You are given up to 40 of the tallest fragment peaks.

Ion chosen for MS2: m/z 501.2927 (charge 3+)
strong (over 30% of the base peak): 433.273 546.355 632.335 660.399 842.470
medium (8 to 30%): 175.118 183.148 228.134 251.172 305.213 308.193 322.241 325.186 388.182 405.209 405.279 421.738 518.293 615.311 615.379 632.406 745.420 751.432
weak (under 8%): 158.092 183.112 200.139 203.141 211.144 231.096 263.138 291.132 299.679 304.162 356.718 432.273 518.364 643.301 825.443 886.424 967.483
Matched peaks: 158.09 y1-NH3, 175.12 y1, 183.15 PI-CO internal, 200.14 LN-CO internal, 211.14 PI internal, 228.13 LN internal, 231.10 TE internal, 304.16 y2, 305.21 whole tag, 325.19 LNP internal, 388.18 y3-NH3, 405.21 y3, 405.28 a1, 421.74 y7²⁺, 433.27 b1, 518.29 y4, 518.36 a2, 546.36 b2, 615.31 y5-NH3, 632.34 y5, 632.41 a3, 660.40 b3, 745.42 y6, 751.43 p²⁺, 825.44 y7-NH3, 842.47 y7
ID: [TMTpro]-QLNPINLTER, high
Chemical formula: C59[13C]7H113N17[15N]2O20 | Source protein: RNA 3'-terminal phosphate cyclase (RTCA, O00442) | Location: 177-186 | Protein's organism: Homo sapiens | Measured neutral mass: 1500.856 Da

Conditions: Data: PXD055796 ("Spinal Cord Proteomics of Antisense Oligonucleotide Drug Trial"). organism=Homo sapiens. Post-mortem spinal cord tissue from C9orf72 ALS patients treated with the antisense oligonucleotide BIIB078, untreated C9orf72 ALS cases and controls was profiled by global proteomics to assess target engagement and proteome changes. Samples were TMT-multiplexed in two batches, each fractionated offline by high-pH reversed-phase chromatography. The sample: run type: fraction series; material: spinal cord tissue; extract: high-pH reversed-phase peptide fraction; fraction: 87. Protease used: trypsin. Mass spectrometer: Orbitrap Astral. Fragmentation method: HCD.